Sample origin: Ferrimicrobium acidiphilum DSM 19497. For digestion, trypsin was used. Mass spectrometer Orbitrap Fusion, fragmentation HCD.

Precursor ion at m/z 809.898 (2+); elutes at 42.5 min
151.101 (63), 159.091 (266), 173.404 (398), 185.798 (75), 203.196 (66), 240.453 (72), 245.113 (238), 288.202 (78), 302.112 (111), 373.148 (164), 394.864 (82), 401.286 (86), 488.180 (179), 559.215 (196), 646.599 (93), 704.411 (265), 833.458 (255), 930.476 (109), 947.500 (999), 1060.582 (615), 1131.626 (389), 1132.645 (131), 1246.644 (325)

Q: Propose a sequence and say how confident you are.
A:
* ADWDALNETAMLLR (confidence 0.99)

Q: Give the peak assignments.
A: [(288.202, "y2+ +LR"), (401.286, "y3+ +L"), (704.411, "y6+ +TAM"), (833.458, "y7+ +E"), (947.500, "y8+ +N"), (1060.582, "y9+ +L"), (1131.626, "y10+ +A"), (1246.644, "y11+ +D"), (373.148, "b3+ +ADW"), (488.180, "b4+ +D"), (559.215, "b5+ +A"), (930.476, "y8-NH3+"), (302.112, "int(DW)"), (159.091, "imm(W)")]

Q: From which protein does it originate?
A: Antitoxin (relJ, A0A0D8FTC3), residues 41 to 54.

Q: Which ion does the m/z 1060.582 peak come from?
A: Identity of m/z 1060.582: y9+ - the last 9 residues (LNETAMLLR), charge 1+.

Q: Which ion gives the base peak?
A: m/z 947.500 is identified as y8+, representing the last 8 residues (NETAMLLR), charge 1+.